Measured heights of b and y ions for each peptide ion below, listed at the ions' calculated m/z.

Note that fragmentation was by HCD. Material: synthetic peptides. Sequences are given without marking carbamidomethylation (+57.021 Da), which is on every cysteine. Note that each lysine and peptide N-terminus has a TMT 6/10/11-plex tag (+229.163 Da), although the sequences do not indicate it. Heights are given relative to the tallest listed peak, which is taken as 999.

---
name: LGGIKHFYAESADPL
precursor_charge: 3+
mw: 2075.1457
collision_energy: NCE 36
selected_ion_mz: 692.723
ions:
  132.102: 10  # y1
  229.155: 999  # y2
  343.254: 60  # b1
  344.182: 60  # y3
  400.276: 20  # b2
  457.297: 30  # b3
  464.323: 270  # b5 2+
  532.853: 490  # b6 2+
  570.381: 30  # b4
  606.387: 300  # b7 2+
  687.919: 210  # b8 2+
  723.437: 130  # b9 2+
  787.958: 150  # b10 2+
  831.474: 80  # b11 2+
  866.993: 30  # b12 2+
  924.506: 270  # b13 2+
  927.639: 20  # b5

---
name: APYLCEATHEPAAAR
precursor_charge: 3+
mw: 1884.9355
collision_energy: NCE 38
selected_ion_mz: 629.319
ions:
  175.119: 230  # y1
  243.145: 10  # y5 2+
  246.156: 40  # y2
  301.207: 360  # b1
  317.193: 30  # y3
  376.196: 150  # y7 2+
  388.230: 40  # y4
  398.260: 50  # b2
  426.720: 30  # y8 2+
  462.238: 20  # y9 2+
  485.283: 999  # y5
  561.323: 370  # b3
  606.775: 10  # y11 2+
  614.326: 240  # y6
  636.816: 30  # b9 2+
  674.407: 280  # b4
  701.337: 40  # b10 2+
  751.385: 160  # y7
  785.382: 10  # b12 2+
  793.375: 20  # y14 2+
  834.438: 70  # b5
  852.432: 90  # y8
  923.469: 60  # y9
  963.481: 80  # b6
  1034.518: 70  # b7
  1052.512: 30  # y10
  1135.566: 60  # b8
  1212.543: 20  # y11

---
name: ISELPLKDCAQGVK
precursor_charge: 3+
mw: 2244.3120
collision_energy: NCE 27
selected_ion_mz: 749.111
ions:
  343.254: 420  # b1
  376.276: 310  # y1
  430.286: 80  # b2
  475.344: 40  # y2
  532.366: 210  # y3
  559.329: 260  # b3
  620.407: 260  # b7 2+
  660.424: 110  # y4
  672.413: 270  # b4
  677.921: 999  # b8 2+
  682.392: 120  # y8 2+
  731.461: 70  # y5
  738.934: 20  # y9 2+
  757.936: 120  # b9 2+
  787.460: 450  # y10 2+
  793.455: 130  # b10 2+
  844.003: 190  # y11 2+
  857.484: 150  # b11 2+
  885.995: 50  # b12 2+
  891.492: 190  # y6
  908.524: 50  # y12 2+
  935.529: 110  # b13 2+
  952.040: 330  # y13 2+
  1006.519: 50  # y7

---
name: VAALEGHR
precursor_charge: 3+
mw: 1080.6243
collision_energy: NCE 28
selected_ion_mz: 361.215
ions:
  156.593: 30  # y2 2+
  175.119: 190  # y1
  185.103: 60  # y3 2+
  249.625: 30  # y4 2+
  306.167: 20  # y5 2+
  312.178: 50  # y2
  329.239: 100  # b1
  369.199: 480  # y3
  400.276: 410  # b2
  471.313: 999  # b3
  498.242: 500  # y4
  584.397: 230  # b4
  611.326: 60  # y5
  713.440: 10  # b5

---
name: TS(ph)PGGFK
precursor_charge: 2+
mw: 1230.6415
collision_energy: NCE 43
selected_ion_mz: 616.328
ions:
  331.218: 519  # b1
  367.724: 70  # y5 2+
  376.276: 869  # y1
  498.216: 50  # b2
  523.344: 220  # y2
  580.366: 310  # y3
  637.387: 310  # y4
  734.440: 999  # y5

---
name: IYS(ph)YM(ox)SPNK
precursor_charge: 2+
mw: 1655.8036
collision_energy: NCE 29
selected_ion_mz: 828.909
ions:
  343.254: 999  # b1
  376.276: 330  # y1
  490.319: 50  # y2
  506.318: 529  # b2
  587.371: 899  # y3
  674.403: 480  # y4
  821.439: 270  # y5
  983.415: 50  # b5
  984.502: 320  # y6
  1070.447: 40  # b6
  1151.500: 50  # y7

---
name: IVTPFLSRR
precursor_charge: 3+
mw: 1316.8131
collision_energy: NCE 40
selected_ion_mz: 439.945
ions:
  166.114: 10  # y2 2+
  175.119: 869  # y1
  209.630: 30  # y3 2+
  266.172: 40  # y4 2+
  331.220: 20  # y2
  339.706: 20  # y5 2+
  343.254: 999  # b1
  388.232: 270  # y6 2+
  418.252: 120  # y3
  438.756: 60  # y7 2+
  442.323: 949  # b2
  488.290: 70  # y8 2+
  531.336: 120  # y4
  543.370: 879  # b3
  572.358: 30  # b8 2+
  678.405: 70  # y5
  775.457: 160  # y6
  787.492: 80  # b5
  876.505: 30  # y7
  975.573: 30  # y8

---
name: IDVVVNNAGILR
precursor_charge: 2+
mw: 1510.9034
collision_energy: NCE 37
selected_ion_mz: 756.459
ions:
  175.119: 480  # y1
  288.203: 60  # y2
  343.254: 320  # b1
  401.287: 20  # y3
  458.281: 999  # b2
  529.346: 150  # y5
  557.350: 410  # b3
  643.389: 70  # y6
  656.418: 519  # b4
  755.486: 330  # b5
  757.432: 160  # y7
  856.500: 260  # y8
  869.529: 170  # b6
  955.568: 360  # y9
  983.572: 90  # b7
  1054.637: 719  # y10
  1111.631: 280  # b9
  1169.664: 579  # y11
  1224.715: 90  # b10

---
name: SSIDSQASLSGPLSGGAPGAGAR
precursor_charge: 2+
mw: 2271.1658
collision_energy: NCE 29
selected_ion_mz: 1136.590
ions:
  175.119: 100  # y1
  246.156: 20  # y2
  303.178: 50  # y3
  317.202: 140  # b1
  374.215: 20  # y4
  404.234: 160  # b2
  431.236: 20  # y5
  517.318: 170  # b3
  528.289: 390  # y6
  599.326: 60  # y7
  632.345: 999  # b4
  656.347: 70  # y8
  713.369: 160  # y9
  719.377: 110  # b5
  800.401: 140  # y10
  847.436: 280  # b6
  913.485: 20  # y11
  918.473: 280  # b7
  1005.505: 230  # b8
  1010.538: 190  # y12
  1067.559: 340  # y13
  1118.589: 370  # b9
  1154.591: 470  # y14
  1205.621: 230  # b10
  1262.643: 120  # b11
  1267.675: 170  # y15
  1354.707: 320  # y16
  1359.695: 20  # b12
  1425.745: 260  # y17
  1472.779: 80  # b13
  1553.803: 90  # y18
  1559.811: 70  # b14
  1616.833: 20  # b15
  1640.835: 629  # y19
  1673.854: 50  # b16
  1744.891: 170  # b17
  1755.862: 160  # y20
  1868.946: 40  # y21
  1955.978: 50  # y22

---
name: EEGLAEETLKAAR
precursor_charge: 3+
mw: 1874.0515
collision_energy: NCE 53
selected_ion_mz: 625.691
ions:
  175.119: 999  # y1
  246.156: 160  # y2
  317.193: 190  # y3
  337.729: 10  # y4 2+
  359.213: 609  # b1
  444.795: 20  # y6 2+
  488.255: 519  # b2
  545.277: 869  # b3
  658.361: 470  # b4
  674.451: 30  # y4
  729.398: 240  # b5
  787.535: 20  # y5
  858.441: 140  # b6
  888.583: 20  # y6
  987.483: 60  # b7
  1017.625: 20  # y7
  1088.531: 20  # b8
  1146.668: 20  # y8
  1217.705: 10  # y9